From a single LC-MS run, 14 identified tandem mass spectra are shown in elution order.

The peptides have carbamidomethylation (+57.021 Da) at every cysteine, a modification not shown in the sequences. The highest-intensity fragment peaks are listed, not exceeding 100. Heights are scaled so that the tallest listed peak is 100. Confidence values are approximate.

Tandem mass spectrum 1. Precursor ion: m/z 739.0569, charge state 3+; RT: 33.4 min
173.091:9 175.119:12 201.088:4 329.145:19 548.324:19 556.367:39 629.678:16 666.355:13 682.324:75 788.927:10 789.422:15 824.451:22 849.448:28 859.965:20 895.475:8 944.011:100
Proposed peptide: AEQPAAATPPADQPAKDKPRR, probability 90%
Calculated monoisotopic mass: 2214.1505 Da
Bonds covered: 9 of 20
Peak assignments:
mz,ion
173.091,a2
175.119,y1
201.088,b2
329.145,b3
548.324,y9²⁺
556.367,y4
629.678,y18³⁺
788.927,y14²⁺
789.422,y14²⁺ 13C
824.451,y15²⁺
859.965,y16²⁺
895.475,y17²⁺
944.011,y18²⁺

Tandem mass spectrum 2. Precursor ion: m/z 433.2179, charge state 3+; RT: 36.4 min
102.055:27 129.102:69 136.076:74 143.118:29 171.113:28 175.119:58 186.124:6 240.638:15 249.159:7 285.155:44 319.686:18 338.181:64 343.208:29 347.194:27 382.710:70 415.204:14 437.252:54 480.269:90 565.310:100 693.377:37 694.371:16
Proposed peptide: GKETTSEGAVYR, probability 90%
Calculated monoisotopic mass: 1296.6310 Da
Bonds covered: 5 of 11
Peak assignments:
mz,ion
102.055,imm E
136.076,imm Y
143.118,int AV-CO
171.113,int AV
175.119,y1
186.124,b2
338.181,y2
437.252,y3
565.310,y5

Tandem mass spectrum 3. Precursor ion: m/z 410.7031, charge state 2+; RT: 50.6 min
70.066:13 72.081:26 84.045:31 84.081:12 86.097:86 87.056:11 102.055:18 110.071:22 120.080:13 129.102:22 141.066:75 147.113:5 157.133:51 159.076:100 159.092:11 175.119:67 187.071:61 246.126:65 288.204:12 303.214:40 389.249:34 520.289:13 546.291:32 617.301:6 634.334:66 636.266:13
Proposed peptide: GENMTLR, probability 99%
Calculated monoisotopic mass: 819.3909 Da
Bonds covered: 5 of 6
Peak assignments:
mz,ion
84.045,imm E-H2O
86.097,imm L/I
87.056,imm N
102.055,imm E
159.076,a2
175.119,y1
187.071,b2
288.204,y2
389.249,y3
520.289,y4
617.301,y5-NH3
634.334,y5

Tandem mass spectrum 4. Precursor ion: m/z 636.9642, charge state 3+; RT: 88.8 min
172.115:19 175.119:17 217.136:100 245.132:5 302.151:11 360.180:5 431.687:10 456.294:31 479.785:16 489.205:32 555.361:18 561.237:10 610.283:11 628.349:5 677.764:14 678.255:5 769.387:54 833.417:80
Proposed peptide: MRNHAHDDFDDVPALR, probability 90%
Calculated monoisotopic mass: 1907.8697 Da
Bonds covered: 6 of 15
Peak assignments:
mz,ion
175.119,y1
431.687,b7²⁺
456.294,y4
489.205,b8²⁺
555.361,y5
610.283,b5
677.764,b11²⁺

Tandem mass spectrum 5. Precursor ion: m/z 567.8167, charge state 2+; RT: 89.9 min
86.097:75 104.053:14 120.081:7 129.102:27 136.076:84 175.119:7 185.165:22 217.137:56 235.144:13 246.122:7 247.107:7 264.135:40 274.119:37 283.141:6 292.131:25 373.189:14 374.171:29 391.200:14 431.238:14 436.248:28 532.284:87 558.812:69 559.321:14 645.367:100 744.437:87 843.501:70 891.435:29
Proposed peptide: QYVVITAGGAR, probability 99%
Calculated monoisotopic mass: 1133.6193 Da
Bonds covered: 6 of 10
Peak assignments:
mz,ion
86.097,imm L/I
136.076,imm Y
175.119,y1
264.135,a2
274.119,b2-H2O
292.131,b2
373.189,b3-H2O
374.171,b3-NH3
391.200,b3
431.238,y5
532.284,y6
558.812,parent-H2O²⁺
645.367,y7
744.437,y8
843.501,y9

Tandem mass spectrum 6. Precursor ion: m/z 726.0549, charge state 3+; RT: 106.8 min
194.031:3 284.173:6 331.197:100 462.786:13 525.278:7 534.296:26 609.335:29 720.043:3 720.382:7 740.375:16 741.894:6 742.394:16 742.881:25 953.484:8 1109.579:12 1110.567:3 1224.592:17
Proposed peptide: RPVGDKLSVNGVDVMPEVHK, probability 90%
Calculated monoisotopic mass: 2175.1470 Da
Bonds covered: 6 of 19
Peak assignments:
mz,ion
284.173,y2
525.278,b5
609.335,y5
720.043,parent-H2O³⁺
720.382,parent-NH3³⁺
740.375,y6
953.484,y18-NH3²⁺
1110.567,y10
1224.592,y11

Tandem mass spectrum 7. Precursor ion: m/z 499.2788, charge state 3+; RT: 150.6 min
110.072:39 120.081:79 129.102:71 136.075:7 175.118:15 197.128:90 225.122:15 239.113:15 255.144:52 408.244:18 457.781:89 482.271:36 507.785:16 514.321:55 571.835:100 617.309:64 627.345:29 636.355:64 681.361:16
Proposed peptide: [Gln->pyro-Glu]-QLEDIVNREIRK, probability 90%
Calculated monoisotopic mass: 1494.8154 Da
Bonds covered: 5 of 11
Peak assignments:
mz,ion
129.102,y1-H2O
197.128,a2
225.122,b2
408.244,y6²⁺
457.781,y7²⁺
514.321,y8²⁺
571.835,y9²⁺
627.345,y10-H2O²⁺
636.355,y10²⁺

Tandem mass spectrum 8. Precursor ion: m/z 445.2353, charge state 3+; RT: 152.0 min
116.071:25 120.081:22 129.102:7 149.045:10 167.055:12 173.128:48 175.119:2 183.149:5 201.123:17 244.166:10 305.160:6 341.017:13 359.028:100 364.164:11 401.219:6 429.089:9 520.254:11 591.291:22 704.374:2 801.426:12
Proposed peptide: SIAGGFPLAGVCGK, probability 90%
Calculated monoisotopic mass: 1332.6860 Da
Bonds covered: 6 of 13
Peak assignments:
mz,ion
120.081,imm F
129.102,y1-H2O
173.128,a2
201.123,b2
244.166,a3
364.164,y3
401.219,y8²⁺
520.254,y5
591.291,y6
704.374,y7
801.426,y8

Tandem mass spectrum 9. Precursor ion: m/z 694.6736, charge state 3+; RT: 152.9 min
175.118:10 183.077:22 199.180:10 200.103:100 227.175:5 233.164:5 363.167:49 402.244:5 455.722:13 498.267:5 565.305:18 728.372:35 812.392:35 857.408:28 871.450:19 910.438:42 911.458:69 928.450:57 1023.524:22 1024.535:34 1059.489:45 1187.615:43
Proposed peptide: ADEGRVPNALMAEYYVQR, probability 90%
Calculated monoisotopic mass: 2081.0000 Da
Bonds covered: 8 of 17
Peak assignments:
mz,ion
175.118,y1
402.244,y3
455.722,b9²⁺
565.305,y4
728.372,y5
857.408,y6
910.438,b9
928.450,y7
1023.524,b10
1059.489,y8

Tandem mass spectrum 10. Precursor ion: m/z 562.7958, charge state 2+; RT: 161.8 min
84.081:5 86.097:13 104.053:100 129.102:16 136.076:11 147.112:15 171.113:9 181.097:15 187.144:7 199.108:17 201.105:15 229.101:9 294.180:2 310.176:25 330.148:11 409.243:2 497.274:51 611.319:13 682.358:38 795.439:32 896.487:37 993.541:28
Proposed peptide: MPTLAAMVYK, probability 99%
Calculated monoisotopic mass: 1123.5770 Da
Bonds covered: 8 of 9
Peak assignments:
mz,ion
84.081,imm K-NH3
86.097,imm L/I
104.053,imm M
129.102,y1-H2O
136.076,imm Y
147.112,y1
171.113,int PT-CO
181.097,int PT-H2O
199.108,int PT
201.105,a2
229.101,b2
310.176,y2
330.148,b3
409.243,y3
497.274,y9²⁺
611.319,y5
682.358,y6
795.439,y7
896.487,y8
993.541,y9

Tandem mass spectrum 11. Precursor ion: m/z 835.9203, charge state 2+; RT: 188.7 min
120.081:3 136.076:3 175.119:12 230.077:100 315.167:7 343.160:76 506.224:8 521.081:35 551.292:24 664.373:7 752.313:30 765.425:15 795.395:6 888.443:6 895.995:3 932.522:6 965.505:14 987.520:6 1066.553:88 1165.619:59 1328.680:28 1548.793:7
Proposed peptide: DNLYVTEATIGATFR, probability 99%
Calculated monoisotopic mass: 1669.8312 Da
Bonds covered: 9 of 14
Peak assignments:
mz,ion
120.081,imm F
136.076,imm Y
175.119,y1
230.077,b2
315.167,a3
343.160,b3
506.224,b4
551.292,y5
664.373,y6
765.425,y7
965.505,y9
1066.553,y10
1165.619,y11
1328.680,y12

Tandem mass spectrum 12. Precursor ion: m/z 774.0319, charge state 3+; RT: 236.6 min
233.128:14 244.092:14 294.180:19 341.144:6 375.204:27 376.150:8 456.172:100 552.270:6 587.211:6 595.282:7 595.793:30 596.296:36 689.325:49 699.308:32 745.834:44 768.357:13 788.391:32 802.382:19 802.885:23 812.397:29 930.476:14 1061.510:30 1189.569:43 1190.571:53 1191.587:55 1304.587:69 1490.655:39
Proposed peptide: QTGADMLLWDGACIVHEEFK, probability 90%
Calculated monoisotopic mass: 2319.0664 Da
Bonds covered: 9 of 19
Peak assignments:
mz,ion
244.092,int GAD
294.180,y2
341.144,b4-NH3
456.172,b5-NH3
552.270,y4
587.211,b6-NH3
595.282,y10²⁺
689.325,y5
699.308,b7-H2O
745.834,y12²⁺
768.357,parent-NH3³⁺
788.391,y6
802.382,y13²⁺
802.885,y13²⁺ 13C
812.397,b8-H2O
1061.510,y8
1189.569,y10
1190.571,y10 13C
1304.587,y11
1490.655,y12

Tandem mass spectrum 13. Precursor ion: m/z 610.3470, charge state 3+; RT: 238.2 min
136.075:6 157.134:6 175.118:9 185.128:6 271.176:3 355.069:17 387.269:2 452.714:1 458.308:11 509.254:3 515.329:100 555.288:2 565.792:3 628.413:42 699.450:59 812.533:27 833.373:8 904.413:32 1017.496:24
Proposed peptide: VAQQGAYDAIIALGAVIR, probability 99%
Calculated monoisotopic mass: 1828.0207 Da
Bonds covered: 10 of 17
Peak assignments:
mz,ion
136.075,imm Y
157.134,int AI-CO
175.118,y1
185.128,int AI
271.176,a3
387.269,y3
458.308,y4
515.329,y5
555.288,b6
628.413,y6
699.450,y7
812.533,y8
833.373,b8
904.413,b9
1017.496,b10

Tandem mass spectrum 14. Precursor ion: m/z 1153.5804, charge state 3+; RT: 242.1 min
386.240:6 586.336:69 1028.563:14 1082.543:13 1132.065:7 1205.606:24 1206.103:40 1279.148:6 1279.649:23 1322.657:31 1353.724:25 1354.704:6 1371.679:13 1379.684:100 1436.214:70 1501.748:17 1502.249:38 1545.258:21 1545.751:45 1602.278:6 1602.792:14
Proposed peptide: AALNSMINSFFVEQQRPDLCVLAMHPGWVK, probability 90%
Calculated monoisotopic mass: 3457.7097 Da
Bonds covered: 11 of 29
Peak assignments:
mz,ion
586.336,y5
1082.543,y18²⁺
1132.065,y19²⁺
1205.606,y20²⁺
1206.103,y20²⁺ 13C
1279.148,y21²⁺
1322.657,y22²⁺
1379.684,y23²⁺
1436.214,y24²⁺
1501.748,y25²⁺
1502.249,y25²⁺ 13C
1545.258,y26²⁺
1545.751,y26²⁺ 13C
1602.278,y27²⁺
1602.792,y27²⁺ 13C

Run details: organism=Pseudomonas putida KT2440. Experimental condition: strain: PaW85 (KT2440 isogenic); material: whole cells; genotype: wild type; medium: M9 glucose + casamino acids; time: mid-log phase. The peptides come from proteins digested with trypsin. Spectra from LTQ Orbitrap XL.